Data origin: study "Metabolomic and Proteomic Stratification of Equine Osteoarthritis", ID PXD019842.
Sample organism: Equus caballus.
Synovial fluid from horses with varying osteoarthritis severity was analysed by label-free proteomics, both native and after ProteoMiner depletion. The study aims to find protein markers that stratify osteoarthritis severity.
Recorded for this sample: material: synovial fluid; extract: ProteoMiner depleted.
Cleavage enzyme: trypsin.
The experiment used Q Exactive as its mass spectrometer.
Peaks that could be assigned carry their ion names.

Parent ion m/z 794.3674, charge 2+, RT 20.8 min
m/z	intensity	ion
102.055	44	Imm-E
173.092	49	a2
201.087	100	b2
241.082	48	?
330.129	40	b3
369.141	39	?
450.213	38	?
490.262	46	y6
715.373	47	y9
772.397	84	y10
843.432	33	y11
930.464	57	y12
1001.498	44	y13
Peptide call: AEEEQASAGPGAGGAASK
Assignment confidence: good
Theoretical neutral mass: 1586.7172 Da; Share of listed intensity explained: 81%; Cleavages seen: 8 of 17; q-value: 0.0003; From protein: Rho GTPase activating protein 45 (ARHGAP45, F7DGP4); Location: 426-443; Taxon: Equus caballus; Residues the ladder does not order: A1-E2, E4-Q5, P10-A12, G13-K18